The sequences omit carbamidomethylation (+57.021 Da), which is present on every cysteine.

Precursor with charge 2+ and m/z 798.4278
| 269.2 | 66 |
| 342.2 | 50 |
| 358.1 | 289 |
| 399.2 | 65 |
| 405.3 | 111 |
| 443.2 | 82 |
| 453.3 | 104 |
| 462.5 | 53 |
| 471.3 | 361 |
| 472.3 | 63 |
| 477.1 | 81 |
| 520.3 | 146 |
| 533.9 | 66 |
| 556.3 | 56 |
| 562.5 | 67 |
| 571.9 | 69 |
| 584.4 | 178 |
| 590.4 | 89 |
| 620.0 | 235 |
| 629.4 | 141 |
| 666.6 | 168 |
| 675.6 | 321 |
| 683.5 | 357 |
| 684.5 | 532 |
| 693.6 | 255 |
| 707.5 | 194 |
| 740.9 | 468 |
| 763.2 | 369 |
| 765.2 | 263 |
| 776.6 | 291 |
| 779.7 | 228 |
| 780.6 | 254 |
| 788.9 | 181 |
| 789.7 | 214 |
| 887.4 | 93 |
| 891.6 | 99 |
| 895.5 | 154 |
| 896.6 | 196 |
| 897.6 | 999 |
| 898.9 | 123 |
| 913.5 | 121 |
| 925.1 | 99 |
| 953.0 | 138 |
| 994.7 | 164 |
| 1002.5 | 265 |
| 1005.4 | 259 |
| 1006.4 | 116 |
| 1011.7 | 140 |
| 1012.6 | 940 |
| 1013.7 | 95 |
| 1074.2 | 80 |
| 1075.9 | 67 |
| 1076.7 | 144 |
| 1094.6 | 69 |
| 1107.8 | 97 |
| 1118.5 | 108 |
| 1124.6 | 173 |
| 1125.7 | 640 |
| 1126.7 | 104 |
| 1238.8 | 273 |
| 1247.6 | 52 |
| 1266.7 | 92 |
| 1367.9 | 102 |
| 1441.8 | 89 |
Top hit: DIELLDTLYDK[Label:13C(6)15N(2)]NK[Label:13C(6)15N(2)]
P(correct): 0.99
Other candidates: none in contention
Share of listed intensity explained: 57% | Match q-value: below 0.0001 | Protein: TelA-like protein SAV1406 (SAV1406, P60107) | Protein positions: 154-166 | Organism: Staphylococcus aureus | Order not shown by the fragments: T7-L8
What each peak is:
y7: 897.6
y8: 1012.6
y9: 1125.7
y11^2+: 684.5
y12^2+: 740.9
b4: 471.3
y5: 683.5
y11-H2O^2+: 675.6
b3: 358.1
y10: 1238.8
y10^2+: 620.0
p-H2O^2+: 789.7
b5: 584.4
b8-H2O: 895.5
y4: 520.3
b9: 1076.7
b8: 913.5
y3: 405.3
b4-H2O: 453.3
y9 isotope: 1126.7
y11: 1367.9
y8 isotope: 1013.7
b12: 1441.8
y2: 269.2
b4 isotope: 472.3
a5: 556.3

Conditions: The specimen is from Staphylococcus aureus subsp. aureus str. Newman. Recorded for this sample: strain: Newman; material: cells; medium: chemically defined medium without methionine; treatment: methionine addition after methionine deprivation; dose: 10 mM methionine. Protease: trypsin. Fragments were measured at unit resolution, so match them within 0.5 m/z.